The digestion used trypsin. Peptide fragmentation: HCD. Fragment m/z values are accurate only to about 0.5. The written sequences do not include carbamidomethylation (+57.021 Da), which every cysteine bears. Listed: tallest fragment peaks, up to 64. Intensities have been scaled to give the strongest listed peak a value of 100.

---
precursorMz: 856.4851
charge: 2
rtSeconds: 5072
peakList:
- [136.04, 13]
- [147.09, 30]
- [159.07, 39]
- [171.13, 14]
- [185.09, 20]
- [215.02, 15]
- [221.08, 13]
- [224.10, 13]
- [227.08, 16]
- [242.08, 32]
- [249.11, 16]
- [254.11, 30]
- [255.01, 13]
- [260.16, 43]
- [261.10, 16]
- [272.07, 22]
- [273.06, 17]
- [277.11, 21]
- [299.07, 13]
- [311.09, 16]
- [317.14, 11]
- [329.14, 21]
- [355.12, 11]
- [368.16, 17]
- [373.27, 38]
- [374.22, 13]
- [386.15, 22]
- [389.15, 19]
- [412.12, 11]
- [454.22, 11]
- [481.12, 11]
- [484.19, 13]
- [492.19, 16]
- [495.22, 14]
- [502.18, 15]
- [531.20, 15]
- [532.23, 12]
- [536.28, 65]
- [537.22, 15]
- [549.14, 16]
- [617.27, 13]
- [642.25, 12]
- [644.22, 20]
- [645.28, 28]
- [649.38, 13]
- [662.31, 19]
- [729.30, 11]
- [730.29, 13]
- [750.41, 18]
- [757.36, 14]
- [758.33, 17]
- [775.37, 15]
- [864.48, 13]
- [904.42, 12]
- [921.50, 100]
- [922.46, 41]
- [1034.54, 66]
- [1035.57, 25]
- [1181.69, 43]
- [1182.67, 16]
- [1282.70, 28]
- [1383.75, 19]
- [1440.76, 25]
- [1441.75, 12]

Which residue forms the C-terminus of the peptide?
That is lysine (K).

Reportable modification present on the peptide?
No, nothing to report.

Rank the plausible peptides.
  SAIGTTFLGNTIYLLK: almost certain

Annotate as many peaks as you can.
921.50 -> y8, 1034.54 -> y9, 536.28 -> y4, 1181.69 -> y10, 260.16 -> y2, 922.46 -> y8 M+1, 159.07 -> b2, 373.27 -> y3, 242.08 -> y2-H2O, 147.09 -> y1, 254.11 -> b3-H2O, 1282.70 -> y11, 1440.76 -> y13, 1035.57 -> y9 M+1, 272.07 -> b3, 329.14 -> b4, 1383.75 -> y12, 750.41 -> y6, 311.09 -> b4-H2O, 1182.67 -> y10 M+1, 537.22 -> y4 M+1, 531.20 -> b6, 136.04 -> imm(Y), 649.38 -> y5, 864.48 -> y7, 374.22 -> y3 M+1, 1441.75 -> y13 M+1, 412.12 -> b5-H2O

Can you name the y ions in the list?
y1, y2, y3, y4, y5, y6, y7, y8, y9, y10, y11, y12 and y13.

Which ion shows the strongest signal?
For m/z 921.50, the assignment is y8: the last 8 residues (GNTIYLLK), charge 1+.

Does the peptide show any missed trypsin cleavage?
None present.